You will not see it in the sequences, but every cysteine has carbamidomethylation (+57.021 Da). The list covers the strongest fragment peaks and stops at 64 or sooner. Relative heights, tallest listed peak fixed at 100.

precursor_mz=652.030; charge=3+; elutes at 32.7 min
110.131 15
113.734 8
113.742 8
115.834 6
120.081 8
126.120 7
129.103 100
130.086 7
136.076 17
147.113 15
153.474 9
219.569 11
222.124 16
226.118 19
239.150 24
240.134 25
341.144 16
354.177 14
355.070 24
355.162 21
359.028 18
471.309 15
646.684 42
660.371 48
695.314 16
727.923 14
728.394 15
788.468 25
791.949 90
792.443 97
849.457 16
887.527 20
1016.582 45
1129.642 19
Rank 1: QKDPQDILEVKERVEK
Conf.: fairly high, 90%
Runners-up: nothing close
Molecular formula: C84H144N24O29
Monoisotopic mass: 1953.0531 Da
Backbone bonds with an ion: 8 of 15
Source protein: Protein MCM10 homolog (MCM10, Q7L590)
Measured neutral mass: 1953.068 Da
Residues the ladder does not order: Q1-K2, P4-I7, E12-E15
Peak identities:
b2-H2O 2+	120.081
y1-H2O	129.103
y1-NH3	130.086
y1	147.113
b4-H2O 2+	226.118
b2-H2O	239.150
b2-NH3	240.134
internal-DPQ	341.144
b3-H2O	354.177
b3-NH3	355.162
y5	660.371
y6	788.468
y13 2+	791.949
y14 2+	849.457
y7	887.527
y8	1016.582
y9	1129.642

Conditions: The sample originates from Homo sapiens. The protease used was trypsin. Ion dissociation was performed by HCD.